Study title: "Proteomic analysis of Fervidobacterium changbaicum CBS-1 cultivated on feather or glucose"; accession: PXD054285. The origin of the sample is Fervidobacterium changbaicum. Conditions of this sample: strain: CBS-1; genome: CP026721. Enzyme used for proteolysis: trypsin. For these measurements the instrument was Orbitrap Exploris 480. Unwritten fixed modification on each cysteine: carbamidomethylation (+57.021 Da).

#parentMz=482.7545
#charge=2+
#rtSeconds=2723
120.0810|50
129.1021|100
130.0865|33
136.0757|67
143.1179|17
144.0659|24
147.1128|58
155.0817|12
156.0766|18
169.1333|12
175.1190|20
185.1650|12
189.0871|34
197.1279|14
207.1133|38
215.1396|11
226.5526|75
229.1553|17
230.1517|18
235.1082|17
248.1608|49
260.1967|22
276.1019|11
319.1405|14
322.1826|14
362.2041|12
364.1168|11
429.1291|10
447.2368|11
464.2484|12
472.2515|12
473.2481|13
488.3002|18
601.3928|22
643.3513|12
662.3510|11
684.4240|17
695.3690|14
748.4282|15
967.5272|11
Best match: DTM(ox)LEVIK (prob. 99%)
Formula: C41H73N9O15S
Error: -0.2 ppm
Protein's organism: Fervidobacterium changbaicum
Neutral mass: 963.494 Da
Order not shown by the fragments: D1-T2, L4-V6
Explained peaks:
m/z 129.1021: y1-H2O+
m/z 130.0865: y1-NH3+
m/z 147.1128: y1+
m/z 189.0871: a2+
m/z 260.1967: y2+
m/z 364.1168: b3+
m/z 601.3928: y5+
m/z 684.4240: y6-CH4SO+
m/z 748.4282: y6+